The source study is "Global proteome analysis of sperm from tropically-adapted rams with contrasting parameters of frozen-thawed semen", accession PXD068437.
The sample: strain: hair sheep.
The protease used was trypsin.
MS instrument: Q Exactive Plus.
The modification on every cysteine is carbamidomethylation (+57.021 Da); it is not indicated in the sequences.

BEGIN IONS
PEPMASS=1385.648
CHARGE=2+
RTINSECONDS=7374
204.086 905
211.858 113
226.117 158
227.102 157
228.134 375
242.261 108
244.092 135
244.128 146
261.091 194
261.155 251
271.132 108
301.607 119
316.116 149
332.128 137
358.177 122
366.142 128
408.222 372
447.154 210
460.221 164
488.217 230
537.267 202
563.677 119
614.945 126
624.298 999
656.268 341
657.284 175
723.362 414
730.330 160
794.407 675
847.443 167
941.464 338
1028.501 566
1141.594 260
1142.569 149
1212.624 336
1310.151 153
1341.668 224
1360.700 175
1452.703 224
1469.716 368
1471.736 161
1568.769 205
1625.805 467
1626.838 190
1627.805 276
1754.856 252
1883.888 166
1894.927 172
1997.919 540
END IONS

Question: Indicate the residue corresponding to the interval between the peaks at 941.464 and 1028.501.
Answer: Here the gap is 87.037, a match for serine (S) with its residue mass of 87.032.

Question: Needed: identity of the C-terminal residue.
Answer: K, lysine.

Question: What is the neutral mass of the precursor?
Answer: Take the m/z, subtract 1.00728, multiply what remains by 2, and you get 2769.281 Da.

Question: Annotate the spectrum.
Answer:
| m/z | ion |
|---|---|
| 261.16 | y(2) |
| 408.22 | y(3) |
| 537.27 | y(4) |
| 624.30 | y(5) |
| 723.36 | y(6) |
| 794.41 | y(7) |
| 941.46 | y(8) |
| 1028.50 | y(9) |
| 1141.59 | y(10) |
| 1212.62 | y(11) |
| 1341.67 | y(12) |
| 1469.72 | y(13) |
| 1568.77 | y(14) |
| 1625.81 | y(15) |
| 1754.86 | y(16) |
| 1883.89 | y(17) |
| 1997.92 | y(18) |
| 228.13 | b(3) |
| 488.22 | b(5) |
| 244.13 | y(2)-NH3 |
| 1452.70 | y(13)-NH3 |
| 656.27 | b(7)-H2O |
| 460.22 | a(5) |
| 244.09 | int NE |
| 261.09 | int ME |
| 316.12 | int EAD |
| 332.13 | int MEA |
| 447.15 | int MEAD |

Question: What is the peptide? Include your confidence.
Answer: GGLMEADVNEEGVQEALSFAVSEFNK
Estimated confidence: firm, 99%

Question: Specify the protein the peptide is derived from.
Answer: Uncharacterized protein (JEQ12_004284, A0A6P9FQW5), residues 38 to 63.

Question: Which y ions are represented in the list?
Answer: y2, y3, y4, y5, y6, y7, y8, y9, y10, y11, y12, y13, y14, y15, y16, y17 and y18.

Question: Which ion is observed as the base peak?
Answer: You are looking at y(5) at m/z 624.298, which corresponds to the last 5 residues (SEFNK), charge 1+.